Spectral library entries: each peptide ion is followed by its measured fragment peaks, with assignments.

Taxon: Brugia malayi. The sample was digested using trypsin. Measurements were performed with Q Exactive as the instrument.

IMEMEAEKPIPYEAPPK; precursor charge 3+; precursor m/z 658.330
102.055: 263 Imm-E
104.053: 260 Imm-M
110.071: 98
120.081: 122
124.112: 167
129.102: 739 y1-H2O
130.086: 112 y1-NH3
136.075: 224 Imm-Y
147.112: 134 y1
167.081: 116
169.096: 84 internal AP
169.133: 999
183.149: 189
185.092: 104
201.086: 109 internal EA
217.136: 997 a2
226.154: 140 y2-H2O
233.095: 248 internal ME-CO
233.127: 176 internal PY-CO
240.133: 172
243.079: 84 internal ME-H2O
244.164: 538 y2
245.131: 378 b2
261.089: 362 internal ME
261.122: 156 internal PY
323.206: 88 y3-H2O
341.217: 972 y3
372.121: 100
374.172: 168 b3
390.164: 188 internal PYE
401.210: 223 y7++
412.253: 150 y4
461.201: 129 internal PYEA
734.883: 155 y13++
800.404: 316 y14++
801.410: 388 y7
855.921: 106 y15-H2O++
864.925: 968 y15++
930.445: 460 y16++
1011.546: 219 y9
Posterior probability: 99%

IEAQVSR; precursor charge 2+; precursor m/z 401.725
101.072: 125 Imm-Q
102.055: 207 Imm-E
112.087: 78 Imm-R-NH3
115.087: 69
116.071: 91
129.066: 79
129.103: 152
130.087: 136
136.076: 78
147.077: 65
147.113: 102
155.082: 89
157.134: 109
158.093: 210 y1-NH3
175.119: 581 y1
183.077: 75
183.113: 111
185.129: 120
200.103: 238 internal AQ
200.139: 211 internal QV-CO
201.124: 84
204.135: 72
215.139: 531 a2
228.135: 110 internal QV
243.134: 405 b2
245.125: 104 y2-NH3
262.152: 139 y2
283.238: 125
288.204: 149
314.674: 97
345.654: 76
361.221: 132 y3
385.220: 173
489.280: 91 y4
560.316: 999 y5
618.321: 217
628.342: 103
671.347: 84 y6-H2O
688.342: 70
689.358: 656 y6
Posterior probability: 99%

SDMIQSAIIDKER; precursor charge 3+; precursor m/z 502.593
101.071: 98 Imm-Q
104.053: 573 Imm-M
110.071: 164
115.050: 146
120.080: 141
129.102: 219
131.081: 97
157.060: 290
171.076: 96
172.115: 125
173.128: 999
175.070: 214 a2
175.118: 364 y1
201.122: 620
203.065: 289 b2
217.136: 275 internal MI-CO
245.129: 84 internal MI
255.144: 178
302.164: 279
314.206: 99
322.186: 88
334.105: 176 b3
359.201: 102
432.254: 297 y3
466.262: 138 y8++
506.269: 131
521.285: 265 y9-H2O++
521.778: 359 y9-NH3++
530.290: 392 y9++
547.281: 194 y4
586.832: 370 y10++
603.322: 619
652.352: 387 y11++
660.364: 322 y5
690.353: 702
709.864: 110 y12++
773.447: 163 y6
803.436: 460
844.484: 147 y7
931.516: 338 y8
Posterior probability: 99%

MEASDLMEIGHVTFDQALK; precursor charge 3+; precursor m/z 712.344
101.071: 76 Imm-Q
102.055: 96 Imm-E
104.053: 999 Imm-M
110.071: 285 Imm-H
120.081: 115 Imm-F
122.060: 63
129.102: 161 y1-H2O
130.086: 144 y1-NH3
140.070: 68
147.113: 199 y1
167.092: 85 internal GH-CO
170.063: 164
188.074: 584
195.087: 179 internal GH
201.123: 110 internal VT
203.066: 64 internal SD
229.118: 73 internal DL
233.095: 964 a2
256.092: 118 internal ASD-H2O
260.196: 97 y2
261.090: 965 b2
274.103: 192 internal ASD
294.155: 91 internal GHV
308.171: 75 internal IGH
316.150: 98 internal SDL
331.233: 72 y3
332.126: 205 b3
385.134: 71
387.186: 69 internal ASDL
459.291: 102 y4
744.876: 116 y13++
801.419: 94 y14++
822.433: 156 y7
858.933: 103 y15++
902.449: 250 y16++
921.502: 113 y8
937.967: 795 y17++
1002.488: 250 y18++
1115.582: 188 y10
1228.667: 74 y11
Posterior probability: 99%

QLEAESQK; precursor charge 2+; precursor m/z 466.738
101.071: 198 a1
102.055: 431 Imm-E
105.066: 77
129.066: 153
129.102: 457 y1-H2O
130.050: 65
130.086: 243 y1-NH3
141.066: 94
143.082: 114
147.113: 285 y1
155.081: 136
169.133: 54
173.092: 99 internal EA-CO
183.076: 114 internal EA-H2O
196.145: 423
197.128: 679
198.087: 54 internal SQ-H2O
199.072: 76
201.087: 186 internal EA
214.155: 220 a2
216.098: 117 internal SQ
224.139: 198 b2-H2O
225.123: 232 b2-NH3
240.134: 81
242.149: 58 b2
257.160: 65 y2-H2O
258.145: 157 y2-NH3
275.171: 57 y2
309.155: 77
353.182: 116 b3-H2O
354.165: 154 b3-NH3
362.203: 307 y3
424.218: 95 b4-H2O
457.732: 999 parent-H2O++
473.236: 74 y4-H2O
491.245: 157 y4
553.262: 96 b5-H2O
562.282: 291 y5
673.313: 141 y6-H2O
691.325: 313 y6
Posterior probability: 99%

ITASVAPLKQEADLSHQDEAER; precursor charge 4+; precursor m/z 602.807
110.071: 505 Imm-H
120.081: 198
129.102: 750
136.076: 107
141.102: 109
142.122: 295
145.096: 205 internal TA-CO
147.112: 133
159.091: 201
159.112: 171 internal SV-CO
173.091: 183 internal TA
175.118: 325 y1
183.148: 204
187.107: 122 internal SV
187.143: 518 a2
197.128: 215 b2-H2O
215.138: 406 b2
240.133: 192 internal ASV-H2O
242.112: 114
258.143: 113 internal ASV
268.165: 127 b3-H2O
341.180: 116
375.198: 122 y3
504.240: 210 y4
598.302: 103 parent-H2O++++
619.266: 184 y5
622.635: 158 y16+++
646.315: 205 y17+++
679.335: 115 y18+++
708.346: 234 y19+++
732.026: 999 y20+++
747.324: 186 y6
760.039: 112
765.709: 502 y21+++
769.372: 102
828.381: 125 y14++
884.383: 150 y7
933.449: 326 y16++
971.414: 182 y8
1084.498: 125 y9
Posterior probability: 99%